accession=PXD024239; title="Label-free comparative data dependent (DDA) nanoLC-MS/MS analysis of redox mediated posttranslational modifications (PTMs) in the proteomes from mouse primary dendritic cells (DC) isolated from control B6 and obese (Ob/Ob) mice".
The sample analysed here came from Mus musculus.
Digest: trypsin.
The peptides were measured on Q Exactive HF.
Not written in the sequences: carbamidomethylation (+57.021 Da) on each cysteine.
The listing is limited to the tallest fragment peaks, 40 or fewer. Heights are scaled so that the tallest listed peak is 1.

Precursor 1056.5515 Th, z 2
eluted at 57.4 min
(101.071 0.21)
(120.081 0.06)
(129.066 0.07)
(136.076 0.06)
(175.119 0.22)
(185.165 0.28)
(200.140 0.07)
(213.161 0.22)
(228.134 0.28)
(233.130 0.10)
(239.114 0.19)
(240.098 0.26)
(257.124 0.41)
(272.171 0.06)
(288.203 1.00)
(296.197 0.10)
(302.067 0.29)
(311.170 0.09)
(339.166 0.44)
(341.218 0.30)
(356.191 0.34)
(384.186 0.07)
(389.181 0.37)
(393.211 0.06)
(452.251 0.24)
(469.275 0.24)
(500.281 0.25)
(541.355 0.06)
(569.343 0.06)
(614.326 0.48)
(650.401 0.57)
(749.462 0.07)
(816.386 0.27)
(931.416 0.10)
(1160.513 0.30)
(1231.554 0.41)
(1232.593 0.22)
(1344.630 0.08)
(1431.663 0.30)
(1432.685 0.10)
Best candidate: LVQQVLSLATQDSDNPDLR
Estimated probability: 0.99
Modifications: none; Chemical formula: C89H150N26O33; Share of listed intensity explained: 65%; Cleavages seen: 13 of 18; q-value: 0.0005; Termini: one end was not made by the enzyme; Order not shown by the fragments: L1-V2, V5-L6, T10-Q11, S13-D14, P16-D17
What each peak is:
101.071 Q immonium
175.119 y1
185.165 a2
200.140 internal VQ-CO
213.161 b2
228.134 internal VQ
257.124 internal QQ
288.203 y2
341.218 b3
356.191 internal VQQ
452.251 b4-NH3
469.275 b4
500.281 y4
614.326 y5
816.386 y7
931.416 y8
1160.513 y10
1231.554 y11
1344.630 y12
1431.663 y13